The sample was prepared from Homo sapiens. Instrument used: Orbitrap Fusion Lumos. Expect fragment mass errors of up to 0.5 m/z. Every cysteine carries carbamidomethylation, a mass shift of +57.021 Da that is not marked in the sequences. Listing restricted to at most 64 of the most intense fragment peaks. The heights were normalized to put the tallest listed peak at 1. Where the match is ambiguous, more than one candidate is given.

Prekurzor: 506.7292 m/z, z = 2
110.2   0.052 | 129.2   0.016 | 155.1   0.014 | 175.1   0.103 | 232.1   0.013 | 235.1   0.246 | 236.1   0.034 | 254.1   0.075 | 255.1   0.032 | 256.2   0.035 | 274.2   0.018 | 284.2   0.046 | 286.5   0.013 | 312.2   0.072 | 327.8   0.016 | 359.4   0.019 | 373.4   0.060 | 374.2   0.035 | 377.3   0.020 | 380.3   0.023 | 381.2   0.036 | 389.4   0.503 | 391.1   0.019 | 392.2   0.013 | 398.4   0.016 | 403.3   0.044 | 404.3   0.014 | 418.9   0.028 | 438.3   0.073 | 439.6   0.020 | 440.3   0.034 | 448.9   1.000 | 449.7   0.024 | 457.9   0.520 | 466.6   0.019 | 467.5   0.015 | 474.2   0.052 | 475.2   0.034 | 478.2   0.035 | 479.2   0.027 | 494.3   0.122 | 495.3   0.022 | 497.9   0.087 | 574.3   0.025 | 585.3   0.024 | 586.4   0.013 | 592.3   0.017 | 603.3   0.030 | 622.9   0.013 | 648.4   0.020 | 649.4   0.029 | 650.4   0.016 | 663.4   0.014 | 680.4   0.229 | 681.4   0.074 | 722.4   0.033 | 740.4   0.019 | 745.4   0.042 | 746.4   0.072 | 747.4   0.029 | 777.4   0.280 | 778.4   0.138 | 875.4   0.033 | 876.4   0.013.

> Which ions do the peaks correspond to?
175.1 = y1 | 235.1 = b2 | 312.2 = y2 | 381.2 = y3-H3PO4 | 389.4 = y6-H3PO4 2+ | 403.3 = b3-H2O | 404.3 = b3-H2O isotope | 438.3 = y6 2+ | 457.9 = prec-H3PO4 2+ | 494.3 = y4-H3PO4 | 495.3 = y4-H3PO4 isotope | 497.9 = prec-H2O 2+ | 574.3 = y4-H2O | 603.3 = b5-H3PO4 | 680.4 = y5-H3PO4 | 681.4 = y5-H3PO4 isotope | 740.4 = b6-H3PO4 | 777.4 = y6-H3PO4 | 875.4 = y6 | 876.4 = y6 isotope

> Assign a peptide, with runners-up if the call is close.
HPWIS(+79.97)HR - 99%